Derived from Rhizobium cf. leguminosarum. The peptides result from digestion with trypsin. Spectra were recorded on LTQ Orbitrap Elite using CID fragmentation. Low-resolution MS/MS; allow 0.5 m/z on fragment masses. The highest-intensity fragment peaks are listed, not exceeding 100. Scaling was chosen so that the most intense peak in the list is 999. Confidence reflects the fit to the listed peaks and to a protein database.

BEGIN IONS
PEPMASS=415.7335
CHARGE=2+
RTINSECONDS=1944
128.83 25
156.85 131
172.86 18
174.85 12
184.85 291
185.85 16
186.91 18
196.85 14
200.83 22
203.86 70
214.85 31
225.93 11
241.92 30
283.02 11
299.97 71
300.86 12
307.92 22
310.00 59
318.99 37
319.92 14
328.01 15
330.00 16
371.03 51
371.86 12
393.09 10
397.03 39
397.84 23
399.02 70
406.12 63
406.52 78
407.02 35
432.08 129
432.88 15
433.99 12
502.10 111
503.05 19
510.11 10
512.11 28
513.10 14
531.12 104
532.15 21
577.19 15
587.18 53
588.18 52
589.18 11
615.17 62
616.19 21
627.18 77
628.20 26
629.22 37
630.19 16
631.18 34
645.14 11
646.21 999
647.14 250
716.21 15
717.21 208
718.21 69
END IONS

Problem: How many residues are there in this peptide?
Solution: Peptide length = 8 residues.

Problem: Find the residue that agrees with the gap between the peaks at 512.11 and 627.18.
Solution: The match is aspartate (D): gap 115.07, residue mass 115.03.

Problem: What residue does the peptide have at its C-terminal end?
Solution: Lysine, symbol K.

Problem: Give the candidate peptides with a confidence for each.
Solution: IADVLDGK - secure, 99%

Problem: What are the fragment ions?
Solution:
m/z 203.86: y2
m/z 318.99: y3
m/z 432.08: y4
m/z 531.12: y5
m/z 646.21: y6
m/z 717.21: y7
m/z 184.85: b2
m/z 299.97: b3
m/z 399.02: b4
m/z 512.11: b5
m/z 627.18: b6
m/z 629.22: y6-NH3
m/z 156.85: a2
m/z 371.03: a4
m/z 406.52: p-H2O(2+)
m/z 532.15: y5 isotope
m/z 630.19: y6-NH3 isotope
m/z 647.14: y6 isotope
m/z 718.21: y7 isotope